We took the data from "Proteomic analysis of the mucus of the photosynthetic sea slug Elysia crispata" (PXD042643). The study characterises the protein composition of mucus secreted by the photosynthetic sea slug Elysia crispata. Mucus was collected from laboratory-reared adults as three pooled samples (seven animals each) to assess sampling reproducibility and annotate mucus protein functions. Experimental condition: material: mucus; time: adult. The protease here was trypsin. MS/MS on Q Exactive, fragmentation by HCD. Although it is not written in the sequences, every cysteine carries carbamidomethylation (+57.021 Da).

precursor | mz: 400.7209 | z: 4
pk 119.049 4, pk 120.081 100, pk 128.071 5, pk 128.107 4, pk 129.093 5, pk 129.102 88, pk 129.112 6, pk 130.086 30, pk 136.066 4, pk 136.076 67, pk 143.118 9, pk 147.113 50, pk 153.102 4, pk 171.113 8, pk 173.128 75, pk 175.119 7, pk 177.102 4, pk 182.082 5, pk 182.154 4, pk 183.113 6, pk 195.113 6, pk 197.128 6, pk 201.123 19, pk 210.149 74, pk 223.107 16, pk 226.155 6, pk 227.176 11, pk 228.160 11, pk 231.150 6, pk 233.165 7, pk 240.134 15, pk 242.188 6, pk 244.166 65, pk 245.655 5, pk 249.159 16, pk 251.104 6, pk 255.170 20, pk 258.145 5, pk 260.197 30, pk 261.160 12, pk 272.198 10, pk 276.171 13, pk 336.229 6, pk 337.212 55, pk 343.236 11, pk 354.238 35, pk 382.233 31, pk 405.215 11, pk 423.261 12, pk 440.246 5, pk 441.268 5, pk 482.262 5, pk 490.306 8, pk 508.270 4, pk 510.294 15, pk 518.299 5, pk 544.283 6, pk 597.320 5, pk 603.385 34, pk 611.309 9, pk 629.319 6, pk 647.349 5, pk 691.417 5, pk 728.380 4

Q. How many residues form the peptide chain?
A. 13 residues in total.

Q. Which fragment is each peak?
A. 120.081 [immonium F]; 129.102 [y1-H2O]; 136.076 [immonium Y]; 147.113 [y1]; 130.086 [y1-NH3]; 260.197 [y2]; 510.294 [y4]; 276.171 [b2]; 423.261 [y3]; 405.215 [b3]; 490.306 [a4]; 242.188 [y2-H2O]; 518.299 [b4]; 597.320 [y5]

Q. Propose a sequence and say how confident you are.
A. FKEIEKEVSSYIK
Confidence in the match: confident

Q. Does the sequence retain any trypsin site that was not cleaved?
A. 2, on the C-terminal side of K2 and K6.

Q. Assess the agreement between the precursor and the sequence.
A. That is an error of -0.7 ppm, since the calculated m/z is 400.7212.

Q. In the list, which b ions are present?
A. b2, b3 and b4.